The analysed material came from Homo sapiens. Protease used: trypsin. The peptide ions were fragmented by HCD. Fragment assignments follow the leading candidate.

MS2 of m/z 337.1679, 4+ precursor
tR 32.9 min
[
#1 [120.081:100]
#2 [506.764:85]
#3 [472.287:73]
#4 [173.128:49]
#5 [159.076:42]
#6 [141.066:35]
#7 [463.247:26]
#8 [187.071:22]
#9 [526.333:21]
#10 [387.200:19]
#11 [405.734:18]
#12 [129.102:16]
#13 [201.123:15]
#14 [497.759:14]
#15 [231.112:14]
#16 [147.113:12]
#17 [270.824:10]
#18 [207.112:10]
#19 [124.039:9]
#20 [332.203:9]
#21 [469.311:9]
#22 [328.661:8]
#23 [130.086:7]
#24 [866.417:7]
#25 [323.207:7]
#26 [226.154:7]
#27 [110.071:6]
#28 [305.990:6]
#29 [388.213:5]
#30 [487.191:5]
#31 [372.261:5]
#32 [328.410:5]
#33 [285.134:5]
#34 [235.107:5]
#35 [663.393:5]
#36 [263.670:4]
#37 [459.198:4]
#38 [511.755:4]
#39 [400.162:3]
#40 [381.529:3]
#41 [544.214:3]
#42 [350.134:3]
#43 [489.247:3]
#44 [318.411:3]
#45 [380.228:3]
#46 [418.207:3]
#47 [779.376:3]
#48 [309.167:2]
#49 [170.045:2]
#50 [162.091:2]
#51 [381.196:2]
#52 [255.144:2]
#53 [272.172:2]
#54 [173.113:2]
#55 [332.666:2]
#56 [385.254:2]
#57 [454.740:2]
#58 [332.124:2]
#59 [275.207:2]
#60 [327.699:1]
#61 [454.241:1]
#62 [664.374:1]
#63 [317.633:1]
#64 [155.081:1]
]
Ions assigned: 147.113 is y(1) +K, 275.207 is y(2) +K, 372.261 is y(3) +P, 469.311 is y(4) +P, 526.333 is y(5) +G, 263.670 is y(5)^2+, 663.393 is y(6) +H, 332.203 is y(6)^2+, 405.734 is y(7)^2+ +F, 270.824 is y(7)^3+, 463.247 is y(8)^2+ +D, 309.167 is y(8)^3+, 506.764 is y(9)^2+ +S, 387.200 is y(10)^3+ +F, 187.071 is b(2) +GE, 129.102 is y(1)-18, 130.086 is y(1)-17, 454.241 is y(8)-18^2+, 497.759 is y(9)-18^2+, 159.076 is a(2), 332.666 is precursor-18^4+, 155.081 is internal-GP, 207.112 is internal-FS-28, 226.154 is internal-PK, 235.107 is internal-FS, 285.134 is internal-FH, 323.207 is internal-PPK, 332.124 is internal-FSD-18, 350.134 is internal-FSD, 380.228 is internal-GPPK, 400.162 is internal-DFH, 487.191 is internal-SDFH, 110.071 is immonium H, 120.081 is immonium F, 454.740 is y(8)-18^2+ 13C
Rank 1: GEFSDFHGPPKK
Estimated confidence: 99%
Other contenders: none in contention
Mods: none
Chemical formula: C62H88N16O18
Theoretical neutral mass: 1344.6463 Da
Precursor mass error: -2.8 ppm
Intensity explained: 65%
Organism: Homo sapiens
Neutral mass: 1344.642 Da